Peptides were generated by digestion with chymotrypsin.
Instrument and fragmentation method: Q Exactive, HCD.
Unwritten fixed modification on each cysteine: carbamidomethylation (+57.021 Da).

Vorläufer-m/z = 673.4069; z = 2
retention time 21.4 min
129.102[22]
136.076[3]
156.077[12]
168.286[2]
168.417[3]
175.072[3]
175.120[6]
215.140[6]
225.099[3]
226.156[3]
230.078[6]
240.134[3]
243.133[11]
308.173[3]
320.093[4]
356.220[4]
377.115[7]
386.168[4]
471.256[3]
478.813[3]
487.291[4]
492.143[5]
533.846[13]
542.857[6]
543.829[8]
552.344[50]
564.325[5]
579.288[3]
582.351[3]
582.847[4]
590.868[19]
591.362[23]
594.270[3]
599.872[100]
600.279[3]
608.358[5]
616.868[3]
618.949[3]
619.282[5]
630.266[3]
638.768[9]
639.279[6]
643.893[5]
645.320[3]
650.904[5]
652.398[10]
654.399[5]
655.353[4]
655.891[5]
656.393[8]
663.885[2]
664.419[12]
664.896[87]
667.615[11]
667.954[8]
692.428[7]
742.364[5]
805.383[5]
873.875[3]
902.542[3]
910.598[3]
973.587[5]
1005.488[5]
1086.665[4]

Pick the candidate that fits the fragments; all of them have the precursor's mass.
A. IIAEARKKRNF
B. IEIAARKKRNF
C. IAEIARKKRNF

B, IEIAARKKRNF. Count of matched b and y ions: 7 for A, 10 for B and 7 for C.

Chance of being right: 99%
Fragment assignments: {"215.140": "a2", "243.133": "b2", "356.220": "b3", "487.291": "y8-NH3 2+", "533.846": "b9 2+", "543.829": "y9-NH3 2+", "552.344": "y9 2+", "564.325": "y4", "582.351": "b10-NH3 2+", "590.868": "b10 2+", "608.358": "y10-NH3 2+", "616.868": "y10 2+", "654.399": "b6", "664.896": "precursor-NH3 2+", "692.428": "y5", "902.542": "y7-NH3", "910.598": "b8", "973.587": "y8-NH3", "1086.665": "y9-NH3"}